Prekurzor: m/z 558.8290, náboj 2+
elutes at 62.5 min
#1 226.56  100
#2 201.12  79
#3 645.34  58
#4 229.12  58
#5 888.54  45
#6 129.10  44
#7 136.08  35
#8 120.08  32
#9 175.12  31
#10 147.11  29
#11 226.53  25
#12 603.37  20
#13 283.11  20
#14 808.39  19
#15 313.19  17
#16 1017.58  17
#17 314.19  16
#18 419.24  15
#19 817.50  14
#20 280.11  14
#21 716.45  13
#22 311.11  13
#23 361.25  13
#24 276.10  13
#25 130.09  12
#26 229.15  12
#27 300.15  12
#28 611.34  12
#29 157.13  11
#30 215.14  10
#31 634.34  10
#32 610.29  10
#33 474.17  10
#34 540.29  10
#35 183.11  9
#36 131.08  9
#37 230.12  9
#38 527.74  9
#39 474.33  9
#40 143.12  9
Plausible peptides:
1. VEATIELTIK: confident
Mods: none
Molecular formula: C50H89N11O17
Calculated mass: 1115.6438 Da
Cleavages seen: 8 of 9
Protein's organism: Fervidobacterium changbaicum
Termini: one end was not made by the enzyme
Order not fixed by the main ion series: T8-I9
Assigned peaks: 129.10 [y1-H2O] | 130.09 [y1-NH3] | 147.11 [y1] | 201.12 [a2] | 229.12 [b2] | 300.15 [b3] | 361.25 [y3] | 474.33 [y4] | 603.37 [y5] | 716.45 [y6] | 817.50 [y7] | 888.54 [y8] | 1017.58 [y9]

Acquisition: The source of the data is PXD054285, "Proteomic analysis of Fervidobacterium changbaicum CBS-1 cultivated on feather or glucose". Sample species: Fervidobacterium changbaicum. Conditions of this sample: strain: CBS-1; genome: CP026721. The digest was prepared with trypsin. The mass spectrometer was Orbitrap Exploris 480.